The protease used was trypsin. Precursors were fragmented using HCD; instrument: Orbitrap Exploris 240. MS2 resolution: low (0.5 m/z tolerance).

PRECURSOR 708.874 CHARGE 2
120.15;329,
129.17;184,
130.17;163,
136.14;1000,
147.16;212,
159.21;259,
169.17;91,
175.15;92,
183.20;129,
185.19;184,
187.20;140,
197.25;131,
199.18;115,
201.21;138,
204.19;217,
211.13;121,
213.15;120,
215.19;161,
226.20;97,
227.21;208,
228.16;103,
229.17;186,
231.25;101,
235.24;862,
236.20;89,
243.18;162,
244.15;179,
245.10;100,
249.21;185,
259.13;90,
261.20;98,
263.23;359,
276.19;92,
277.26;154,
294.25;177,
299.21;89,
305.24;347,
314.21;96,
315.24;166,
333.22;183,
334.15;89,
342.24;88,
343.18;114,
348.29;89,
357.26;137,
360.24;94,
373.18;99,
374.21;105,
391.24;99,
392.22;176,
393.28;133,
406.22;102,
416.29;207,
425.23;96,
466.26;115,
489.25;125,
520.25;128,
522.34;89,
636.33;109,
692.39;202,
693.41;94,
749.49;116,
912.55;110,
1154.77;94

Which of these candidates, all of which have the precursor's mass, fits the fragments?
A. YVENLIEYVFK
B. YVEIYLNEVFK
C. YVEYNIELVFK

Answer: B
Series b and y, matched ions: 7 for A, 10 for B and 6 for C.

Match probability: 99%
Assigned peaks: 120.15: immonium F, 129.17: y1-18, 147.16: y1, 235.24: a2, 263.23: b2, 276.19: y2-18, 277.26: y2-17, 294.25: y2, 374.21: b3-18, 392.22: b3, 522.34: y4, 636.33: y5, 749.49: y6, 912.55: y7, 1154.77: y9